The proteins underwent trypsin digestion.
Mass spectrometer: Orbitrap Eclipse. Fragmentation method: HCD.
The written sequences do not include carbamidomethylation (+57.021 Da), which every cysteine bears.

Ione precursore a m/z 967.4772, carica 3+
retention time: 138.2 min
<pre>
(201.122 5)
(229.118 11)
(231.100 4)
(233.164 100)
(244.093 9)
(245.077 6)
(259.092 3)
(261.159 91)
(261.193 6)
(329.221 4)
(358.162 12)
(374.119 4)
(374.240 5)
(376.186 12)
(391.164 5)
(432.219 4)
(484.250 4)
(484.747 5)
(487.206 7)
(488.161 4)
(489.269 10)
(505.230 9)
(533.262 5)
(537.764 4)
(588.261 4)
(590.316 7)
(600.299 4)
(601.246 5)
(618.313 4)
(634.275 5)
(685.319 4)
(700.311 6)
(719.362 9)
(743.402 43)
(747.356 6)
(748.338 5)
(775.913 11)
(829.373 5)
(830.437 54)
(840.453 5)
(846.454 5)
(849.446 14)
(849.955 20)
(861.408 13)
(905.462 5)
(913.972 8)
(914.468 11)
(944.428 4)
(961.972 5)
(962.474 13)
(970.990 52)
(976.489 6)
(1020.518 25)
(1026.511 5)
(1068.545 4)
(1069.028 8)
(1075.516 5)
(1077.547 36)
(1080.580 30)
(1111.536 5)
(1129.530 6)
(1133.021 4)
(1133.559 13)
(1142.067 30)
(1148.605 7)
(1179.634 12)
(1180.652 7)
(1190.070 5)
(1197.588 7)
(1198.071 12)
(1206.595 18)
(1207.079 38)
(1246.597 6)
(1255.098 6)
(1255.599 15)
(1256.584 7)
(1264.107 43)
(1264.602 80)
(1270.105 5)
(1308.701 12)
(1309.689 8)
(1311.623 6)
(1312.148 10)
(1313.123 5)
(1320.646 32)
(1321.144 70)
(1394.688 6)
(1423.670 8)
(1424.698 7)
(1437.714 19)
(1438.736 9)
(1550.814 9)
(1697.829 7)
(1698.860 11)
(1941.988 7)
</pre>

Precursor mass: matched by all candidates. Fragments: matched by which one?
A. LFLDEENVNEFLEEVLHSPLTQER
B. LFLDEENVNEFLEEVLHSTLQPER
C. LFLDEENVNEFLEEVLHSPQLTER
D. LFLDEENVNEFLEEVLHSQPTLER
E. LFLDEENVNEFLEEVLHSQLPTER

A, that is, LFLDEENVNEFLEEVLHSPLTQER. Ion matches (b and y): 28 for A, 26 for B, 26 for C, 26 for D and 26 for E.

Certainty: 99%
Peaks accounted for:
internal-LD-CO	201.122
internal-LD	229.118
a2	233.164
internal-EN	244.093
internal-DE	245.077
internal-EE	259.092
b2	261.159
internal-LDE	358.162
internal-DEE	374.119
b3	374.240
internal-FLD	376.186
internal-NEF	391.164
y3	432.219
y8²⁺	484.250
internal-LDEE	487.206
internal-DEEN	488.161
b4	489.269
internal-FLDE	505.230
y4	533.262
y10²⁺	590.316
b5-H2O	600.299
b5	618.313
y12²⁺	719.362
y6	743.402
b6	747.356
y13²⁺	775.913
y7	830.437
y14-H2O²⁺	840.453
y14²⁺	849.446
y14²⁺ iso1	849.955
b7	861.408
y15-NH3²⁺	905.462
y15²⁺	913.972
y15²⁺ iso1	914.468
y16-H2O²⁺	961.972
y16-NH3²⁺	962.474
y16²⁺	970.990
y17²⁺	1020.518
y18-H2O²⁺	1068.545
y18-NH3²⁺	1069.028
y18²⁺	1077.547
y9	1080.580
y19-NH3²⁺	1133.559
y19²⁺	1142.067
y10	1179.634
y20-H2O²⁺	1197.588
y20-NH3²⁺	1198.071
y20²⁺	1206.595
y21-H2O²⁺	1255.098
y21-NH3²⁺	1255.599
y21²⁺	1264.107
y21²⁺ iso1	1264.602
y11	1308.701
y22-H2O²⁺	1311.623
y22-NH3²⁺	1312.148
y22²⁺	1320.646
y22²⁺ iso1	1321.144
y12	1437.714
y13	1550.814